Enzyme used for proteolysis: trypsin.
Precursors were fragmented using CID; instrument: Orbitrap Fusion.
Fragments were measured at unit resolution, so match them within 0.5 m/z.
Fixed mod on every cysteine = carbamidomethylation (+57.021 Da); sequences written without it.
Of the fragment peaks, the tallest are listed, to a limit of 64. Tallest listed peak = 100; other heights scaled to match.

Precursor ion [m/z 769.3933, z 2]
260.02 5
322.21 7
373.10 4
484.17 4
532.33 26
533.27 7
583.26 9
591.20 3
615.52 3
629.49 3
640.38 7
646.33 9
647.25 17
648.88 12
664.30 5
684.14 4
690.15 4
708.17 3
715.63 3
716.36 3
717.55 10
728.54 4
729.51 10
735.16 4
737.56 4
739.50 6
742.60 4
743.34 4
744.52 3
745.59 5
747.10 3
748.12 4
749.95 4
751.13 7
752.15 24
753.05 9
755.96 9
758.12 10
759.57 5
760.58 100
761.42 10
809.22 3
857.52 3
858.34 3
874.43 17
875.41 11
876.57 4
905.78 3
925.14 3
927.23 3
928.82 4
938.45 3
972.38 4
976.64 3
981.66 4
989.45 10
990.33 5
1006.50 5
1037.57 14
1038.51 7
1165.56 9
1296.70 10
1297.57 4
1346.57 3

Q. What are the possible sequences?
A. QIMQYNNNPLFR, probability 0.99

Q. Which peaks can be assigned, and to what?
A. 322.21 is y2; 373.10 is b3; 484.17 is b4-NH3; 532.33 is y4; 533.27 is y4 iso1; 583.26 is y9++; 646.33 is y5 or b5-H2O; 647.25 is b5-NH3; 648.88 is y10++; 664.30 is b5; 743.34 is y6-NH3; 760.58 is p-H2O++; 857.52 is y7-NH3; 874.43 is y7; 989.45 is b8-NH3; 990.33 is b8-NH3 iso1; 1006.50 is b8; 1037.57 is y8; 1038.51 is y8 iso1; 1165.56 is y9; 1296.70 is y10; 1297.57 is y10 iso1; 1346.57 is b11-NH3

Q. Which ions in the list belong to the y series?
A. y2, y4, y7, y8, y9 and y10.

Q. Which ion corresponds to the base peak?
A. The ion p-H2O++ gives the peak at m/z 760.58; it corresponds to the whole peptide after loss of water.

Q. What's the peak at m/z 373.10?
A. The ion b3 accounts for m/z 373.10: the first 3 residues (QIM), charge 1+.

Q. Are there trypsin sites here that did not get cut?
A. No site was missed.